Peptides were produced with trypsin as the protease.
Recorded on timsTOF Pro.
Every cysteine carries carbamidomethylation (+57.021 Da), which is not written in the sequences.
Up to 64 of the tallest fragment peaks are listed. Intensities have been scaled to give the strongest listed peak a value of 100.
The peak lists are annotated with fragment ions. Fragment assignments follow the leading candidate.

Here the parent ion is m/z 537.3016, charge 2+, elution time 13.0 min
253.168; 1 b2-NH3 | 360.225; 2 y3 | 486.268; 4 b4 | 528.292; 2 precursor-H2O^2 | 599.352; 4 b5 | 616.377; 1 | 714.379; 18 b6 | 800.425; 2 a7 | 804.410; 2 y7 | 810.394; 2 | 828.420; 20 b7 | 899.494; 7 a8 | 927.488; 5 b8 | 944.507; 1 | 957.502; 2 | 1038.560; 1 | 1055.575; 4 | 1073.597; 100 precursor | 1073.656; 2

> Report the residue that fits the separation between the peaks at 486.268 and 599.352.
Subtraction gives 113.084, which matches the residue mass of leucine or isoleucine (L/I) (113.084).

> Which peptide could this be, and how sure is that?
LRSEIDNVK
P(correct): 99%

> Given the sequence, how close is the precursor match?
With a calculated m/z of 537.3011, the error comes to +0.9 ppm.